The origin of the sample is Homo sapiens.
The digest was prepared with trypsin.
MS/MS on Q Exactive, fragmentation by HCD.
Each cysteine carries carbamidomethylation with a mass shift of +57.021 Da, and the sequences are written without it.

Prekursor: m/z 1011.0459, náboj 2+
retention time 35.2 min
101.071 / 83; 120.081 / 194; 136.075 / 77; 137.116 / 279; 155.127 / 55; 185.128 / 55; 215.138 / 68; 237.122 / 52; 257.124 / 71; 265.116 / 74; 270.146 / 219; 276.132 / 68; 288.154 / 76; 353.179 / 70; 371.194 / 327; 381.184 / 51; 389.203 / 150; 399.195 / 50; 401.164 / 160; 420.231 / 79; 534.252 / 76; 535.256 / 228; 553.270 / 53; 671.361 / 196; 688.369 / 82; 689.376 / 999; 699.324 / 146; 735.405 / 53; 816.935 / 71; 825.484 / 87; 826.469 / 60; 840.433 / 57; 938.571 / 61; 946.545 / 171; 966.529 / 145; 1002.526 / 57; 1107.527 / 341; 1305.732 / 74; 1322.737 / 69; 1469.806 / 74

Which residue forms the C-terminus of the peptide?
Lysine, K.

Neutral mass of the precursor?
M = (m/z − 1.00728) × 2 = 2020.077 Da.

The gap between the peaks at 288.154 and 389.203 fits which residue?
Gap 101.049: threonine (T), residue mass 101.048.

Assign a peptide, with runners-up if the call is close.
SSLTYFQQQLK[+8.0142]PGK[+8.0142]EDK[+8.0142] (0.99)

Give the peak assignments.
immonium Q	101.071
immonium F	120.081
immonium Y	136.075
y1-H2O	137.116
y1	155.127
LT internal	215.138
TY-CO internal	237.122
QQ internal	257.124
TY internal	265.116
b3-H2O	270.146
FQ internal	276.132
b3	288.154
b4-H2O	371.194
y3-H2O	381.184
b4	389.203
y3	399.195
PGK[+8.0142]E internal	420.231
b5-H2O	534.252
PGK[+8.0142]ED internal	535.256
y6-H2O	671.361
y6	689.376
b6	699.324
y12 2+	735.405
y13 2+	816.935
y7	825.484
y8	938.571
prec-NH3 2+	1002.526
y11-NH3	1305.732
y11	1322.737
y12	1469.806